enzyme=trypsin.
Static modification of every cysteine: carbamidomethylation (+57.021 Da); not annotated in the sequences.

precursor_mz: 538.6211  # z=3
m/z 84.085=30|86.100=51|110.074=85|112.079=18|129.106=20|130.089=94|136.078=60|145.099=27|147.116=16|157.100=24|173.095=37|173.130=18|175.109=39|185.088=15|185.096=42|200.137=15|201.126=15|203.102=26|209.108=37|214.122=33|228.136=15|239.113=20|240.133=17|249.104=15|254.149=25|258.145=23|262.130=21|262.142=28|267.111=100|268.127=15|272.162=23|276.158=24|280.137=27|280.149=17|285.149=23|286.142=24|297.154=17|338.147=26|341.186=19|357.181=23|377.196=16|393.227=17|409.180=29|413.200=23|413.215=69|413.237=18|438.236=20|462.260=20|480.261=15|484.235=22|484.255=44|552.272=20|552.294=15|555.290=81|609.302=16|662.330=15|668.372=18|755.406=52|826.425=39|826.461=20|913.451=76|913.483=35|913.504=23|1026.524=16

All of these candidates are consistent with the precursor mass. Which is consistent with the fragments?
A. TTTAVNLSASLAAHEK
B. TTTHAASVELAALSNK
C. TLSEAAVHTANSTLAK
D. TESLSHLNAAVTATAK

Chosen: A (TTTAVNLSASLAAHEK).

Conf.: 99%
Labelled peaks: immonium H (110.07), a2 (175.11), b2 (203.10), int. TAV-H2O (254.15), y2-H2O (258.15), int. TAV (272.16), y2 (276.16), b3-H2O (286.14), int. AHE (338.15), b4-H2O (357.18), int. LAAH (393.23), y3 (413.22), y4 (484.26), y5 (555.29), y6 (668.37), y7 (755.41), y9 (913.48)